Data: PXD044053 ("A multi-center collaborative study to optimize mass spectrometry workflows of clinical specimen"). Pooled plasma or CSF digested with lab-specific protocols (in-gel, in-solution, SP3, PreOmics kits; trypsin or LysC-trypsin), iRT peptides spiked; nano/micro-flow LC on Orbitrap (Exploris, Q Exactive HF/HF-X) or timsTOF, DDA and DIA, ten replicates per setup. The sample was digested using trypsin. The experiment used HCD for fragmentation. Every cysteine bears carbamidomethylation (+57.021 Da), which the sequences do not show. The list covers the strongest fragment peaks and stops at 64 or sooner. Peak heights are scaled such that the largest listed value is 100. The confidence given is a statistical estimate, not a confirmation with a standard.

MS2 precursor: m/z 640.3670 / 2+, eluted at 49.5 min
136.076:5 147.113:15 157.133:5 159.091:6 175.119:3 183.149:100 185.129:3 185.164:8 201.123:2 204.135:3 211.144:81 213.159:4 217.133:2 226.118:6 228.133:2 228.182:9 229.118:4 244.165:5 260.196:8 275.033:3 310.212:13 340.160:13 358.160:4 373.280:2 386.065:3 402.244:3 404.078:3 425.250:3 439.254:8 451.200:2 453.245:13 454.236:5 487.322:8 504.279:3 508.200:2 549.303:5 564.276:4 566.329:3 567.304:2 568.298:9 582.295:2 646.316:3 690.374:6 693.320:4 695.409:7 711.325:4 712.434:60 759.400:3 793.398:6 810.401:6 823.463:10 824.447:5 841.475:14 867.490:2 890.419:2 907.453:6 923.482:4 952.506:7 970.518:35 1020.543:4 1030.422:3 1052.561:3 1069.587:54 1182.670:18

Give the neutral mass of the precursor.
1278.719 Da. Working: subtract the proton mass 1.00728 from the m/z, then multiply by 2.

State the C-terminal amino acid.
The residue is lysine (K).

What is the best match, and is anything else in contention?
PLVEEPQNLIK
Posterior probability: 99%

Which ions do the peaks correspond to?
147.113 (y1) | 183.149 (a2) | 185.164 (int LV-28) | 201.123 (int VE-28) | 211.144 (b2) | 213.159 (int LV) | 226.118 (int PQ) | 228.133 (int NL) | 229.118 (int VE) | 260.196 (y2) | 310.212 (b3) | 340.160 (int PQN) | 358.160 (int VEE) | 373.280 (y3) | 439.254 (b4) | 453.245 (int PQNL) | 487.322 (y4) | 566.329 (int PQNLI) | 568.298 (b5) | 695.409 (y6-17) | 712.434 (y6) | 823.463 (y7-18) | 824.447 (y7-17) | 841.475 (y7) | 890.419 (b8-17) | 907.453 (b8) | 952.506 (y8-18) | 970.518 (y8) | 1020.543 (b9) | 1052.561 (y9-17) | 1069.587 (y9) | 1182.670 (y10)

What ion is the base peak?
Assignment for m/z 183.149: a2, i.e. the first 2 residues (PL), charge 1+, minus CO.

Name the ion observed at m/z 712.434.
That's y6 at m/z 712.434, in other words the last 6 residues (PQNLIK), charge 1+.